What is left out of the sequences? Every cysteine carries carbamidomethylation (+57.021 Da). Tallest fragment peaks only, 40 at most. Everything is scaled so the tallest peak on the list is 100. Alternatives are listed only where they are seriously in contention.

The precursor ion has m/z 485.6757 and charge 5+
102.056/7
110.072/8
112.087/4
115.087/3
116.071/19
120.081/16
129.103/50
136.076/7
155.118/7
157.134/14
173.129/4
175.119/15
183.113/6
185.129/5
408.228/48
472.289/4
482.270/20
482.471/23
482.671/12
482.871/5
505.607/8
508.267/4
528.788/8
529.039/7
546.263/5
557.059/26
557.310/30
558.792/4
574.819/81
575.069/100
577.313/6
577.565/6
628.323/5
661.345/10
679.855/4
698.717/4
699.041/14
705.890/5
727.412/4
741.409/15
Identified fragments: 102.056 = immonium E | 112.087 = immonium R-NH3 | 175.119 = y1 | 183.113 = b2-NH3 | 408.228 = y6(2+) | 482.270 = p-NH3(5+) | 482.471 = p-NH3(5+)+i | 482.671 = p-NH3(5+)+2i | 482.871 = p-NH3(5+)+3i | 505.607 = y12(3+) | 508.267 = y8(2+) | 546.263 = y4 | 558.792 = y9(2+) | 679.855 = y11(2+)
Plausible peptides:
#1 KAIIVNRDRELTAELRNQER - 0.90
Modifications: none | Chemical formula: C101H178N36O33 | Precursor error: +2.6 ppm | Backbone bonds with an ion: 7 of 19 | Order not fixed by the main ion series: K1-D8, E10-L11, A13-E14, L15-R16, N17-E19

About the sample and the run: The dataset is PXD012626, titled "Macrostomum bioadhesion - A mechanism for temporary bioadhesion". Sampled organism(s): Macrostomum lignano. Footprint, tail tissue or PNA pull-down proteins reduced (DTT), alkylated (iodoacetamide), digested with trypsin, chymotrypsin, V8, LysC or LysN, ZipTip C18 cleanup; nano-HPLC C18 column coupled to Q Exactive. Conditions of this sample: strain: DV1; material: tail tissue; extract: deglycosylated. Proteolysis: Lys-N. For these measurements the instrument was Q Exactive and fragmentation was done by HCD.